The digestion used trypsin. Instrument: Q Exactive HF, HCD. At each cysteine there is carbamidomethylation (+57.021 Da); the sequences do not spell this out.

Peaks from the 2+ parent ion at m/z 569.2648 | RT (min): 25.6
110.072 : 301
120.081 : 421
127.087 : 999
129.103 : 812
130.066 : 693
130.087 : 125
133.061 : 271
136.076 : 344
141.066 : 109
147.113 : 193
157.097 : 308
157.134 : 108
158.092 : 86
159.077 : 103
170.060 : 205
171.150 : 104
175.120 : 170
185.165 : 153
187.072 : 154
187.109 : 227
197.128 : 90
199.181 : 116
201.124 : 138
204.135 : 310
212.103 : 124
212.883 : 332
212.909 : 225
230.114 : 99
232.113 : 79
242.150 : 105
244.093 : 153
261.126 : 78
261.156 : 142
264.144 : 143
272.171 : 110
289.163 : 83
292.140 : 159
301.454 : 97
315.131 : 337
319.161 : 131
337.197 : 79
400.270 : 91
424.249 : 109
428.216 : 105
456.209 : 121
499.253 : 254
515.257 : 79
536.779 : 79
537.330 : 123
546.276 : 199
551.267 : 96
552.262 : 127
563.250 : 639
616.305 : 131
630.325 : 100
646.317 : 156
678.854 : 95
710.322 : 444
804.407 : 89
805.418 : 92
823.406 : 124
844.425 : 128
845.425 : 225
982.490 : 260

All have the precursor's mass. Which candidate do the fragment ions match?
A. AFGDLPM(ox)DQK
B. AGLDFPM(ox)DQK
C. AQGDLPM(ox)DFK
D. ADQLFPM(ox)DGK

D, that is, ADQLFPM(ox)DGK.

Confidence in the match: 99%
Peak assignments: 120.081 immonium F, 129.103 y1-H2O, 130.087 y1-NH3, 147.113 y1, 159.077 a2, 187.072 b2, 187.109 y2-NH3, 204.135 y2, 315.131 b3, 319.161 y3, 428.216 b4, 499.253 y5-CH4SO, 563.250 y5, 646.317 y6-CH4SO, 710.322 y6, 823.406 y7